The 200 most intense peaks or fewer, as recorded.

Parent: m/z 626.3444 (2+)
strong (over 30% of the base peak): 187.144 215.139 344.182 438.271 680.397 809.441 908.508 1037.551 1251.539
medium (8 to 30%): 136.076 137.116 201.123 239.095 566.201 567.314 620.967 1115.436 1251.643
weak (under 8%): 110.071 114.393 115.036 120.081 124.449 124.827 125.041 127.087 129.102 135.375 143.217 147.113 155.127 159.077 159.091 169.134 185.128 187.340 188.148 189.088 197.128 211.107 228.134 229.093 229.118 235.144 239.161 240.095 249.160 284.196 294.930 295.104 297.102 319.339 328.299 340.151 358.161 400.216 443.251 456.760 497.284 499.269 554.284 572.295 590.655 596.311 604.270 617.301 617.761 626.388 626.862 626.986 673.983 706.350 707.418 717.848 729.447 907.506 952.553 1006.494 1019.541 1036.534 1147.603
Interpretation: TLEVEIEPGVR[+10.0083] - confident
Modified residues: a heavy SILAC label on R11 | Monoisotopic mass: 1250.6746 Da | Matched intensity: 63% | Cleavages seen: 8 of 10 | Protein's organism: Homo sapiens
Matched peaks:
y1 185.128
y2 284.196
y4 438.271
y5 567.314
y6 680.397
y7 809.441
y8 908.508
y9 1037.551
b2 215.139
b3 344.182
b4 443.251
b5 572.295
y9-H2O 1019.541
b2-H2O 197.128
b5-H2O 554.284
a2 187.144
EV-CO internal 201.123
EV-H2O internal 211.107
EV internal 229.118
EVE-H2O internal 340.151
EVE internal 358.161
a2 iso1 188.148

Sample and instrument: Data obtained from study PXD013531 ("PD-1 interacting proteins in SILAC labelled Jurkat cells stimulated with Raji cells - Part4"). The material is from Homo sapiens. Sample conditions: strain: Jurkat T cells with heavy-labelled Raji B cells; material: PD-1-OST affinity-purified complexes from cell lysate; extract: Strep-Tactin affinity purification. The peptides come from proteins digested with trypsin. Instrument of acquisition: Orbitrap Fusion Lumos. Where isotope peaks gave a fragment's charge, it was converted to its singly charged m/z.